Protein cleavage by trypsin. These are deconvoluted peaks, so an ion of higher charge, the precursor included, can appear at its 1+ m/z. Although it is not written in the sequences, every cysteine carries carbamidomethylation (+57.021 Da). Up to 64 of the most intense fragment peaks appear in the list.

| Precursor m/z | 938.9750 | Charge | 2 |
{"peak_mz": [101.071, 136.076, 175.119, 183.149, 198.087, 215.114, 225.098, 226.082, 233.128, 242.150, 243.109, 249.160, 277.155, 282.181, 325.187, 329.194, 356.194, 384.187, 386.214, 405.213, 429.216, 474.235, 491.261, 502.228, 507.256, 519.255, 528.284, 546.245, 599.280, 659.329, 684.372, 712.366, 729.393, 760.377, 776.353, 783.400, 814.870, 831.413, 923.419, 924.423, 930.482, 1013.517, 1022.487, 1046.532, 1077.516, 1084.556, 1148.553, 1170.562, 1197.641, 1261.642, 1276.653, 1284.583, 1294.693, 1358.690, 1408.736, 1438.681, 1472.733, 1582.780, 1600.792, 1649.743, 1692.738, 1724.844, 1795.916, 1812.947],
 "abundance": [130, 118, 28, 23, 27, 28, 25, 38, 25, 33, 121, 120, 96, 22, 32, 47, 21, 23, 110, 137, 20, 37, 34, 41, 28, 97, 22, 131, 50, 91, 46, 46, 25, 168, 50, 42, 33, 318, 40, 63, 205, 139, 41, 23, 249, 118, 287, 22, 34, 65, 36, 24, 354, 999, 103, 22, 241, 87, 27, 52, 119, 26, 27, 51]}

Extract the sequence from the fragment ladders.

With m/z 938.9750 and charge 2+, the precursor has a neutral mass of 1875.935 Da.

y series, reading in from the C-terminus, initial value water plus a proton (19.018):
y1 175.119: +156.101 = R
y3 329.194: +154.075 = a gap that fits G + P (order open)
y4 386.214: +57.020 = G
y5 546.245: +160.031 = C(+57.02)
y6 659.329: +113.084 = L/I
y7 760.377: +101.048 = T
y8 831.413: +71.036 = A
y9 930.482: +99.069 = V
y10 1077.516: +147.034 = M(+15.99)
y11 1148.553: +71.037 = A
y12 1261.642: +113.089 = L/I
y13 1358.690: +97.048 = P
y14 1472.733: +114.043 = N
y15 1600.792: +128.059 = Q
Delta mass, final y ion to intact peptide (MH+): 276.15 = a gap that fits L/I + Y (order open)

Reading the b ions from the N-terminus, with a proton (1.007) as the start:
b2 277.155: +276.148 = a gap that fits L/I + Y (order open)
b3 405.213: +128.058 = Q
b4 519.255: +114.042 = N
b6 729.393: +210.138 = a gap that fits L/I + P (order open)
b ion 1046.532: +317.139 = a gap that fits M + W (order open)

Reading, N- to C-terminus: [gap 276.148]QNPLAM(+15.99)VATLCG[gap 154.075]R (unresolved stretches are given as masses). Read L as L or I.

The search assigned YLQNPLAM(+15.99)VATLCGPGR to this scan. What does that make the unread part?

Gap 276.148 -> YL (276.147)
Gap 154.075 -> PG (154.074)
Calculated mass 1875.934 Da; observed 1875.935 Da.

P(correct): 99%
Assignments:
101.071: imm(Q)
136.076: imm(Y)
175.119: y1
215.114: y2-NH3
242.150: internal LQ
243.109: internal QN
249.160: a2
277.155: b2
282.181: internal PLA
325.187: internal NPL
329.194: y3
356.194: internal LQN
386.214: y4
405.213: b3
429.216: internal PLAM(+15.99)
491.261: a4
502.228: b4-NH3
519.255: b4
528.284: internal PLAM(+15.99)V
546.245: y5
599.280: b5-NH3
659.329: y6
712.366: b6-NH3
729.393: b6
760.377: y7
783.400: b7-NH3
831.413: y8
930.482: y9
1013.517: y10-CH4SO
1046.532: b9
1077.516: y10
1084.556: y11-CH4SO
1148.553: y11
1197.641: y12-CH4SO
1261.642: y12
1294.693: y13-CH4SO
1358.690: y13
1408.736: y14-CH4SO
1472.733: y14
1582.780: y15-H2O
1600.792: y15